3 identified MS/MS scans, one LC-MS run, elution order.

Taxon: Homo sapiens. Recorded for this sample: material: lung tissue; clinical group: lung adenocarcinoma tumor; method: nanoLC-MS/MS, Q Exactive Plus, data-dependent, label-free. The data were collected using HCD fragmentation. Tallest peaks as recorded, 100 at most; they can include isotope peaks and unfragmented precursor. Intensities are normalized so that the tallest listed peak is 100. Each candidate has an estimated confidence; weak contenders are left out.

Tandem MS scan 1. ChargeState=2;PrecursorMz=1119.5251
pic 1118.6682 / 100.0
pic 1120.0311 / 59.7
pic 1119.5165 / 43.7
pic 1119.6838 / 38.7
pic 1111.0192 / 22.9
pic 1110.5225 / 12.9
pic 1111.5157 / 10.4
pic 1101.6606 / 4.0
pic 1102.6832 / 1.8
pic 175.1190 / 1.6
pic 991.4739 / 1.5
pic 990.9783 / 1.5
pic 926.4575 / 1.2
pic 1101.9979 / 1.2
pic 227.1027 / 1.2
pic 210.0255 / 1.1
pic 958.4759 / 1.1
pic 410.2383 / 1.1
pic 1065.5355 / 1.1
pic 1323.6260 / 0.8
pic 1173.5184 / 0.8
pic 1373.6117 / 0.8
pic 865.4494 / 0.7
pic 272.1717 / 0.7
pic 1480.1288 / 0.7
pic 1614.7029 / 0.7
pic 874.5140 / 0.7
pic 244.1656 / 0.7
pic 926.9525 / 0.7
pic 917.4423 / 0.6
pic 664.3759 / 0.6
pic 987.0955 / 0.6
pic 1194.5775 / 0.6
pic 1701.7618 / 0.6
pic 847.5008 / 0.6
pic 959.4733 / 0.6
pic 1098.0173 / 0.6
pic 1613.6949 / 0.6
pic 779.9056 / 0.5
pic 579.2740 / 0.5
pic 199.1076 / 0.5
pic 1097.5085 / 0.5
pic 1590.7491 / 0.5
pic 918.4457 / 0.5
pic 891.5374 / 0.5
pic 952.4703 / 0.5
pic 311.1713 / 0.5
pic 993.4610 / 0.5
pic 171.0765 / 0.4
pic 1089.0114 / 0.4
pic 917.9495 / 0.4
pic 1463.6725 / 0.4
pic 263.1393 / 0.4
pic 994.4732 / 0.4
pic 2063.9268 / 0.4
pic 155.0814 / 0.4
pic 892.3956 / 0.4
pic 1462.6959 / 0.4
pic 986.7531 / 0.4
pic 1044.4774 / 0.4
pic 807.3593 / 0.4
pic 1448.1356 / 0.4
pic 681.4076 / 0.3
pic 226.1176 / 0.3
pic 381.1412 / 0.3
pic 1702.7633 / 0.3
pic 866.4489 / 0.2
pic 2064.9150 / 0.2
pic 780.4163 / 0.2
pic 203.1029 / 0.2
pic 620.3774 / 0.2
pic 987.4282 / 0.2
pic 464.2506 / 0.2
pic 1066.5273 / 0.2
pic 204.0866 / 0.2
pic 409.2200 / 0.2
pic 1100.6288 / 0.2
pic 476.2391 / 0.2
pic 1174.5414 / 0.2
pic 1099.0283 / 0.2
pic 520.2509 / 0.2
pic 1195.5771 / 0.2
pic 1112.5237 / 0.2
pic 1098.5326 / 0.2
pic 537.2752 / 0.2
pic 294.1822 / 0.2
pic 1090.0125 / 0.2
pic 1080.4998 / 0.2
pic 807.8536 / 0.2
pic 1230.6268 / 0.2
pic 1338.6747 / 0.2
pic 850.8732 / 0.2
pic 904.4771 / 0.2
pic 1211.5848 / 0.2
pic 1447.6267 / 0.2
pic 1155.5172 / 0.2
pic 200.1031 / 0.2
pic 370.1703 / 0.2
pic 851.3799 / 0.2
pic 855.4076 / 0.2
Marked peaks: 175.1190 = y1, 409.2200 = y3, 520.2509 = y4-NH3, 537.2752 = y4, 865.4494 = y7, 866.4489 = y7 isotope, 917.4423 = y15-H2O++, 917.9495 = y15-H2O++ isotope, 918.4457 = y15-H2O++ 2nd isotope, 926.4575 = y15++, 926.9525 = y15++ isotope, 990.9783 = y16++, 991.4739 = y16++ isotope, 1044.4774 = b8, 1065.5355 = y9, 1110.5225 = precursor-H2O++, 1111.0192 = precursor-NH3++, 1111.5157 = precursor-NH3++ isotope, 1155.5172 = b9-H2O, 1173.5184 = b9, 1194.5775 = y10, 1195.5771 = y10 isotope, 1323.6260 = y11, 1373.6117 = b11, 1462.6959 = y12-NH3, 1590.7491 = y13-NH3, 1701.7618 = b14, 1702.7633 = b14 isotope, 2063.9268 = b17, 2064.9150 = b17 isotope
Peptide call: QEEMLQREEAENTLQSFR [0.90]
Modifications: none
Elemental formula: C92H148N28O35S
Source protein: Vimentin (VIM, P08670)
Order taken from the database: Q1-E2, M4-R7, A10-E11, N12-L14, S16-F17

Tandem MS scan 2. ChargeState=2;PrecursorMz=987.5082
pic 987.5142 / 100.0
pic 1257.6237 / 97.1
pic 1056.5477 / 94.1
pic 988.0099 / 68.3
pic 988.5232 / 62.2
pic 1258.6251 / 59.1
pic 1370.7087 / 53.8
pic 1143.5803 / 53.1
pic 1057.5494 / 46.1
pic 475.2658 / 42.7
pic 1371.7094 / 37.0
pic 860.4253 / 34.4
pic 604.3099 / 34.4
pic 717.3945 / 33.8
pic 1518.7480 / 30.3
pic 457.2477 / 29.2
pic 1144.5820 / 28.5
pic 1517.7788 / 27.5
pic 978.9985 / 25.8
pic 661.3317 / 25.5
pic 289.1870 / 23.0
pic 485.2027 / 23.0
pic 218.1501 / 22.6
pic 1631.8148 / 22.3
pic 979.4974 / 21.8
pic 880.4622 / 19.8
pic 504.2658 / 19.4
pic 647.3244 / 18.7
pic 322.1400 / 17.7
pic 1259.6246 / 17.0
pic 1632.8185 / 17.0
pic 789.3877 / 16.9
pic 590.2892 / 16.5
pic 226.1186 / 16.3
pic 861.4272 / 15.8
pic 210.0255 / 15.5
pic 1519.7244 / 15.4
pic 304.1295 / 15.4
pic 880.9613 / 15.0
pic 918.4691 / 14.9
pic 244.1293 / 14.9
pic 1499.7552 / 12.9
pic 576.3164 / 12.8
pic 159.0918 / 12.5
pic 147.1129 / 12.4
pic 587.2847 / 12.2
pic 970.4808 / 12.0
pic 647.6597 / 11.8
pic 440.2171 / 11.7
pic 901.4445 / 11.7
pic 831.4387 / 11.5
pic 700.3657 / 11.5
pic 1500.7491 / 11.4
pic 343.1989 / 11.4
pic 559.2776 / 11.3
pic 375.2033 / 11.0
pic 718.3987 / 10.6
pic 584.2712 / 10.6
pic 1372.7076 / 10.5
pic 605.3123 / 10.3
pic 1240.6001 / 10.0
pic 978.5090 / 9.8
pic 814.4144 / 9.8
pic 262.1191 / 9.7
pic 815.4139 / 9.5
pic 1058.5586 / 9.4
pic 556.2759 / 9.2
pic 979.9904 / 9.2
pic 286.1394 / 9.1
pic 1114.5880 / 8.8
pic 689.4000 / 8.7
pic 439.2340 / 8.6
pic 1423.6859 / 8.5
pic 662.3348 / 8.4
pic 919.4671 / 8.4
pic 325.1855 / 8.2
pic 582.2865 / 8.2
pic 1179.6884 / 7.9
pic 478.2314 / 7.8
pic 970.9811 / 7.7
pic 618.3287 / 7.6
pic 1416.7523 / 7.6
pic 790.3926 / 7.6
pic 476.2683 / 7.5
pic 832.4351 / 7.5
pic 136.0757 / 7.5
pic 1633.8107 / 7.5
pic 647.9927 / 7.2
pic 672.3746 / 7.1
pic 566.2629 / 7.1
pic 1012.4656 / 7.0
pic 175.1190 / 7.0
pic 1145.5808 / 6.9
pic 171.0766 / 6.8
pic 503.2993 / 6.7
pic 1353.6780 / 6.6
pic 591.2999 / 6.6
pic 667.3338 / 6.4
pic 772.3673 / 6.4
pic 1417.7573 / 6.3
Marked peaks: 147.1129 = y1, 159.0918 = immonium W, 218.1501 = y2, 244.1293 = internal DK, 262.1191 = internal NF, 289.1870 = y3, 325.1855 = b3-H2O, 343.1989 = b3, 375.2033 = internal NFI, 439.2340 = b4-H2O, 440.2171 = b4-NH3, 475.2658 = y4, 476.2683 = y4 isotope, 503.2993 = internal KNFI, 576.3164 = a5, 582.2865 = internal PVAQAD, 587.2847 = b5-NH3, 590.2892 = y5, 604.3099 = b5, 605.3123 = b5 isotope, 661.3317 = y6, 662.3348 = y6 isotope, 689.4000 = a6, 700.3657 = b6-NH3, 717.3945 = b6, 718.3987 = b6 isotope, 772.3673 = y7-NH3, 789.3877 = y7, 790.3926 = y7 isotope, 814.4144 = b7-NH3, 815.4139 = b7-NH3 isotope, 831.4387 = b7, 832.4351 = b7 isotope, 860.4253 = y8, 861.4272 = y8 isotope, 880.4622 = y16++, 880.9613 = y16++ isotope, 901.4445 = b8-NH3, 918.4691 = b8, 919.4671 = b8 isotope, 978.5090 = precursor-H2O++, 978.9985 = precursor-NH3++, 979.4974 = precursor-NH3++ isotope, 979.9904 = precursor-NH3++ 2nd isotope, 987.5142 = precursor++, 988.0099 = precursor++ isotope, 1056.5477 = y10, 1057.5494 = y10 isotope, 1058.5586 = y10 2nd isotope, 1114.5880 = b10, 1143.5803 = y11, 1144.5820 = y11 isotope, 1145.5808 = y11 2nd isotope, 1240.6001 = y12-NH3, 1257.6237 = y12, 1258.6251 = y12 isotope, 1259.6246 = y12 2nd isotope, 1353.6780 = y13-NH3, 1370.7087 = y13, 1371.7094 = y13 isotope, 1372.7076 = y13 2nd isotope, 1499.7552 = b14, 1500.7491 = b14 isotope, 1517.7788 = y14, 1631.8148 = y15, 1632.8185 = y15 isotope, 1633.8107 = y15 2nd isotope
Peptide call: VDKNFINSPVAQADWAAK [0.99]
Modifications: none
Elemental formula: C89H136N24O27
Source protein: Myosin-11 (MYH11, P35749)
Order taken from the database: V1-D2, P9-V10

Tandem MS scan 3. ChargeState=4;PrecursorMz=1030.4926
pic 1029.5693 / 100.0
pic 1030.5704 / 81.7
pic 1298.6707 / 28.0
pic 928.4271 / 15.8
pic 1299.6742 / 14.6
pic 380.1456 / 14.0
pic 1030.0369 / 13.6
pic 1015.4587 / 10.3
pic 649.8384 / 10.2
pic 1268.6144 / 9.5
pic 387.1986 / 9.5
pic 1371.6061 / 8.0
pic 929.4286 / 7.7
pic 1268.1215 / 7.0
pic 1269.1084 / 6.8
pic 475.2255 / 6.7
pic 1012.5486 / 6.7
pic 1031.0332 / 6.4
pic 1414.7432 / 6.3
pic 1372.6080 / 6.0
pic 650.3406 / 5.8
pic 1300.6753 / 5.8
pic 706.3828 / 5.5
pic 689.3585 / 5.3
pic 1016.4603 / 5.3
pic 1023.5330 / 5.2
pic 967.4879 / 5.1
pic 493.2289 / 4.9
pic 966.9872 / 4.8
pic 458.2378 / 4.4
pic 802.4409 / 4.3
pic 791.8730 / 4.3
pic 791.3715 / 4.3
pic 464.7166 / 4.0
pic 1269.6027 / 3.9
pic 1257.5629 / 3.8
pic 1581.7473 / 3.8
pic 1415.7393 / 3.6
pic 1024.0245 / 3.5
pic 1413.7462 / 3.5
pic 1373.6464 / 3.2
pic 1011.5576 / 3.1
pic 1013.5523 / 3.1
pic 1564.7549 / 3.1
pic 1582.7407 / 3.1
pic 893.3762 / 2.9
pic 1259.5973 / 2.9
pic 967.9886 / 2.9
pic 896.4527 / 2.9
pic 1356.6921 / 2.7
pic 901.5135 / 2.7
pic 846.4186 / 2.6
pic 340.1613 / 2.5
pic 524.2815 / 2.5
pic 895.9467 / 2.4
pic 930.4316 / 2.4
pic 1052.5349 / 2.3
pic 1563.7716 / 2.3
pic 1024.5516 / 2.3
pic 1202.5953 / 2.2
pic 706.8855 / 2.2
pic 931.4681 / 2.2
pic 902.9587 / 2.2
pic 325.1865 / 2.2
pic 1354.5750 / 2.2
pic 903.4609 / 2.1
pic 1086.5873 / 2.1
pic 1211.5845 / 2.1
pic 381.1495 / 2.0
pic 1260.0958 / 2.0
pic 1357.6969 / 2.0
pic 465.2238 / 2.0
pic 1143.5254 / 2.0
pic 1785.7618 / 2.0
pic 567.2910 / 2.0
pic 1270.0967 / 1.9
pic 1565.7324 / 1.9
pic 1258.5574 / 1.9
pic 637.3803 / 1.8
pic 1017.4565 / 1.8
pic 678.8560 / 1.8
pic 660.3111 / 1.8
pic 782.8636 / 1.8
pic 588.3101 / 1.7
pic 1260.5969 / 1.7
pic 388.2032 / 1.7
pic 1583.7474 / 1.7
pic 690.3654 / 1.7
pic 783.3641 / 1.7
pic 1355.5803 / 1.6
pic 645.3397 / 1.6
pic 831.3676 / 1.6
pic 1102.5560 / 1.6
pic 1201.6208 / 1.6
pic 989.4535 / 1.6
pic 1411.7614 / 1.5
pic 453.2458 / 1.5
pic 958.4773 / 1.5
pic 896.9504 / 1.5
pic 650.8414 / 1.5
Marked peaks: 380.1456 = internal SYE, 381.1495 = internal SYE isotope, 475.2255 = y4, 493.2289 = internal SYEL, 588.3101 = y5, 649.8384 = y12++, 650.3406 = y12++ isotope, 650.8414 = y12++ 2nd isotope, 689.3585 = y6, 690.3654 = y6 isotope, 706.3828 = y13++, 706.8855 = y13++ isotope, 802.4409 = y7, 895.9467 = y16++, 896.4527 = y16++ isotope, 896.9504 = y16++ 2nd isotope, 901.5135 = y8, 1011.5576 = y9-H2O, 1012.5486 = y9-NH3, 1013.5523 = y9-NH3 isotope, 1086.5873 = y10, 1201.6208 = y11, 1202.5953 = y22-H2O++, 1298.6707 = y12, 1299.6742 = y12 isotope, 1300.6753 = y12 2nd isotope, 1411.7614 = y13
Peptide call: (+42.01)-YVALDFEQEMATVASSSSLEKSYELPDGQVITIGNER [0.90]
Modifications: acetylation on the N-terminus
Elemental formula: C179H280N44O65S
Source protein: POTE ankyrin domain family member F (POTEF, A5A3E0)
Order taken from the database: Y1-K21, S22-E24, G28-Q29, G34-R37